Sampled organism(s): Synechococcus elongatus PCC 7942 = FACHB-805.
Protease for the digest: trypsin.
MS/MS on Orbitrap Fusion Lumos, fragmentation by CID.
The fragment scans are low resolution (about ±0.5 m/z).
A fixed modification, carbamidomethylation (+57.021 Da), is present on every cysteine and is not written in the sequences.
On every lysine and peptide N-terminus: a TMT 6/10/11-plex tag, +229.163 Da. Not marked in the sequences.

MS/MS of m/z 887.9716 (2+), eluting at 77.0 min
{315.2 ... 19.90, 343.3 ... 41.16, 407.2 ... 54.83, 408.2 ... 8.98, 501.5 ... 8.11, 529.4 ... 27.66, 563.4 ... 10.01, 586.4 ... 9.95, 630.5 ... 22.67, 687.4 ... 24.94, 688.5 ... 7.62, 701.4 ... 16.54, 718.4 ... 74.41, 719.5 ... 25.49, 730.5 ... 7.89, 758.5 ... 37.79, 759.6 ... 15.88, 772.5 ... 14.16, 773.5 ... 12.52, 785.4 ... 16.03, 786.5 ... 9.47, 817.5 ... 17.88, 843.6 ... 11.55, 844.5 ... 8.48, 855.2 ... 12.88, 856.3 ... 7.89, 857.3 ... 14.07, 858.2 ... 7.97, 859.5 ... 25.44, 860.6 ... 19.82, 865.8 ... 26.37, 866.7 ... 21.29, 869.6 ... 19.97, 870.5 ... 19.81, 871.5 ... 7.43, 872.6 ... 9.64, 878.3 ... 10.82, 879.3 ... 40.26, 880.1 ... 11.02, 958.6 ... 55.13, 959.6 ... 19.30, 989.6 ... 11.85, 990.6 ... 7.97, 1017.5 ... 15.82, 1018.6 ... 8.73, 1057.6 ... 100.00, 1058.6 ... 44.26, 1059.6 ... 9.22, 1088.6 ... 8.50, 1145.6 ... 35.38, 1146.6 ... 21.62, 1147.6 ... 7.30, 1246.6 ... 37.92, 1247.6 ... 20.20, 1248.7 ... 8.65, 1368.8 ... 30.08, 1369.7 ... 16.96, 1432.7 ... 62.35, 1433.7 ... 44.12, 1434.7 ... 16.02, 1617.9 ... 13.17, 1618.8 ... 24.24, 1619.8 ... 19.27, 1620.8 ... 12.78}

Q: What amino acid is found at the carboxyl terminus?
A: Residue: arginine (R).

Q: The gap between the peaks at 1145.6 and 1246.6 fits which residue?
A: A gap of 101.0 fits threonine (T), residue mass 101.0.

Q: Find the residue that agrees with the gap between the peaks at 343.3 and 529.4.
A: The gap equals 186.1 and corresponds to tryptophan (W), which has a residue mass of 186.1.

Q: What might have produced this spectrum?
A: IWTGAEAVPVDTMR, confident, 99%

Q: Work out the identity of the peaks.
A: 315.2 -> a1 | 343.3 -> b1 | 407.2 -> y3 | 408.2 -> y3 iso1 | 501.5 -> a2 | 529.4 -> b2 | 630.5 -> b3 | 687.4 -> b4 | 688.5 -> b4 iso1 | 701.4 -> y6-NH3 | 718.4 -> y6 | 719.5 -> y6 iso1 | 730.5 -> a5 | 758.5 -> b5 | 759.6 -> b5 iso1 | 817.5 -> y7 | 859.5 -> a6 | 869.6 -> b6-H2O | 879.3 -> prec-H2O^2+ | 958.6 -> b7 | 959.6 -> b7 iso1 | 1017.5 -> y9 | 1018.6 -> y9 iso1 | 1057.6 -> b8 | 1058.6 -> b8 iso1 | 1088.6 -> y10 | 1145.6 -> y11 | 1146.6 -> y11 iso1 | 1246.6 -> y12 | 1247.6 -> y12 iso1 | 1368.8 -> b11 | 1369.7 -> b11 iso1 | 1432.7 -> y13 | 1433.7 -> y13 iso1